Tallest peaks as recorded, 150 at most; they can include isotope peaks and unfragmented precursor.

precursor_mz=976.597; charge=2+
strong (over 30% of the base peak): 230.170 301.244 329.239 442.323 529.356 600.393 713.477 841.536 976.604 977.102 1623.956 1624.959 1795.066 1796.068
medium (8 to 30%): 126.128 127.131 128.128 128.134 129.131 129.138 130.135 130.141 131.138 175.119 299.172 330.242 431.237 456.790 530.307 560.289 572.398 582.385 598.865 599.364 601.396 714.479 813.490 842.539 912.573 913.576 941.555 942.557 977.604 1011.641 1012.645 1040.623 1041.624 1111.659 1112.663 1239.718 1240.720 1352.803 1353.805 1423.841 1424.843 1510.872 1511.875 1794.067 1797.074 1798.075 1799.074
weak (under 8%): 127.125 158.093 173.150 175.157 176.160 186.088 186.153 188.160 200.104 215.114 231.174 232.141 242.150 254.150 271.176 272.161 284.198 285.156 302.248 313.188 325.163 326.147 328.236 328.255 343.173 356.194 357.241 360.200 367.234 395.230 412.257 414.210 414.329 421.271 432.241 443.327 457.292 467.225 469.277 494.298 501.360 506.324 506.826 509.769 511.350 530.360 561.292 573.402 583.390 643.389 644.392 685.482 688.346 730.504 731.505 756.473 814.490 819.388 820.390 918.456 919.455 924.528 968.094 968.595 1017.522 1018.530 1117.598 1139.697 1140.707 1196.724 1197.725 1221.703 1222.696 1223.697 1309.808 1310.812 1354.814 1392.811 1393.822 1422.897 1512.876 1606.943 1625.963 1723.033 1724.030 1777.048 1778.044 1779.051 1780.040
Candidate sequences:
- [TMT6plex]-VLSALQAVQGLLVAQGR: high
PTMs: a TMT 6/10/11-plex tag on the N-terminus
Matched intensity: 81%
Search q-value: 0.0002
Source protein: Angiotensinogen (AGT, P01019)
Protein positions: 171-187
Order not shown by the fragments: none
Ion assignments:
175.119 y1
232.141 y2
360.200 y3
431.237 y4
530.307 y5
643.389 y6
756.473 y7
813.490 y8
941.555 y9
1040.623 y10
1111.659 y11
1239.718 y12
1352.803 y13
1423.841 y14
1510.872 y15
1623.956 y16
329.239 b1
442.323 b2
529.356 b3
600.393 b4
713.477 b5
841.536 b6
912.573 b7
1011.641 b8
1139.697 b9
1196.724 b10
1309.808 b11
1422.897 b12
158.093 y1-NH3
215.114 y2-NH3
343.173 y3-NH3
414.210 y4-NH3
924.528 y9-NH3
1222.696 y12-NH3
1606.943 y16-NH3
511.350 b3-H2O
582.385 b4-H2O
301.244 a1
414.329 a2
501.360 a3
572.398 a4
685.482 a5
976.604 precursor(2+)
186.088 int(QG)
200.104 int(QA)
242.150 int(LQ)
254.150 int(LSA-H2O)
272.161 int(LSA)
284.198 int(GLL)
285.156 int(VQG)
299.172 int(QAV)
313.188 int(ALQ)
356.194 int(AVQG)
412.257 int(LQAV)
230.170 cleaved tag
126.128 tag reporter
127.125 tag reporter
127.131 tag reporter
128.128 tag reporter
128.134 tag reporter
129.131 tag reporter
129.138 tag reporter
130.135 tag reporter
130.141 tag reporter
131.138 tag reporter
231.174 cleaved tag isotope
302.248 a1 isotope
330.242 b1 isotope
432.241 y4 isotope
443.327 b2 isotope
530.360 b3 isotope
573.402 a4 isotope
583.390 b4-H2O isotope
601.396 b4 isotope
644.392 y6 isotope
714.479 b5 isotope
814.490 y8 isotope
842.539 b6 isotope
913.576 b7 isotope
942.557 y9 isotope
977.102 precursor(2+) isotope
977.604 precursor(2+) 2nd isotope
1012.645 b8 isotope
1041.624 y10 isotope
1112.663 y11 isotope
1140.707 b9 isotope
1197.725 b10 isotope
1223.697 y12-NH3 isotope
1240.720 y12 isotope
1310.812 b11 isotope
1353.805 y13 isotope
1354.814 y13 2nd isotope
1424.843 y14 isotope
1511.875 y15 isotope
1512.876 y15 2nd isotope
1624.959 y16 isotope
1625.963 y16 2nd isotope
Probably mixed in: [TMT6plex]-TNDQMVVVYLASLIR, charge 2, m/z 976.05; its peaks: b3 560.289, b4 688.346, b5 819.388, b6 918.456, b7 1017.522

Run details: The biological material was derived from Homo sapiens. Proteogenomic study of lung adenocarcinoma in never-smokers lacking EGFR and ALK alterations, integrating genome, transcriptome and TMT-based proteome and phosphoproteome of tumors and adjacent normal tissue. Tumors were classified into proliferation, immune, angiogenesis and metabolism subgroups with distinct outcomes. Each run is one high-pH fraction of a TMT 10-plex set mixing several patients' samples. Sample details: material: lung tissue; clinical group: never-smoker lung adenocarcinoma without EGFR or ALK alteration; extract: tryptic peptides, high-pH reversed-phase fraction, global proteome; fraction: 19. Enzyme used for proteolysis: trypsin. Tandem mass spectra were obtained on Q Exactive by means of HCD fragmentation.